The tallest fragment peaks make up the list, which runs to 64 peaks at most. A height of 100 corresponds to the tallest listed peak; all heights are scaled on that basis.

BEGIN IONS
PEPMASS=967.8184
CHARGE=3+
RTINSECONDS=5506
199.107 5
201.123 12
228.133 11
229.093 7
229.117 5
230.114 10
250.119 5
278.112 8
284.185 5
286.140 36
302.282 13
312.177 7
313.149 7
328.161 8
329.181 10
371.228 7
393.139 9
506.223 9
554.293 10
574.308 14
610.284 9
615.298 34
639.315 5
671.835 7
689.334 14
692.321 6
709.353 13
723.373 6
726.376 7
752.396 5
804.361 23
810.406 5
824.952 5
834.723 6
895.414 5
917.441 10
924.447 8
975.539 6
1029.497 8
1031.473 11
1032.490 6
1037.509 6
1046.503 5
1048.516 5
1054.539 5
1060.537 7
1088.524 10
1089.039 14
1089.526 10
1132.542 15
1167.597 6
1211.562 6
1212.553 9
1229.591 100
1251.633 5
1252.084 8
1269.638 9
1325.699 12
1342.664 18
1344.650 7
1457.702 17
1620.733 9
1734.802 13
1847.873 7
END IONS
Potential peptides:
1. GLDINNVTQVINYDLPTNIDDYVHR: very strong
Modifications: none
Formula: C127H197N35O43
Matched intensity: 75%
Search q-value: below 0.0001
Taxon: Ectocarpus siliculosus
Measured neutral mass: 2900.433 Da
Order not shown by the fragments: G1-D3, I4-V7, T8-V10, Y22-V23, H24-R25
Explained peaks: 312.18 y2 +HR, 574.31 y4 +YV, 689.33 y5 +D, 804.36 y6 +D, 917.44 y7 +I, 1031.47 y8 +N, 1132.54 y9 +T, 1229.59 y10 +P, 615.30 y10^2+, 1342.66 y11 +L, 671.84 y11^2+, 1457.70 y12 +D, 1620.73 y13 +Y, 1734.80 y14 +N, 1847.87 y15 +I, 924.45 y15^2+, 1088.52 y18^2+ +TQV, 286.14 b3 +GLD, 726.38 b7, 1054.54 b10 +TQV, 1211.56 y10-18, 1212.55 y10-17, 1029.50 y17-17^2+, 610.28 b6-17, 709.35 b7-17, 810.41 b8-17, 1037.51 b10-17, 199.11 int PT, 201.12 int VT, 228.13 int IN, 229.09 int NN, 229.12 int LD, 230.11 int TQ, 250.12 int NY-28, 278.11 int NY, 313.15 int PTN, 328.16 int NNV, 329.18 int VTQ, 393.14 int NYD, 506.22 int INYD

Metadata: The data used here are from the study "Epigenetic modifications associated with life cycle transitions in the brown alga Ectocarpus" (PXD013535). Biological source: Ectocarpus siliculosus. Sample conditions: strain: Ec32; material: histones from isolated nuclei; extract: acid-extracted histones, SDS-PAGE gel band, protease digest. Protease used: trypsin. Fragmentation was carried out by HCD, with Q Exactive HF-X as the instrument.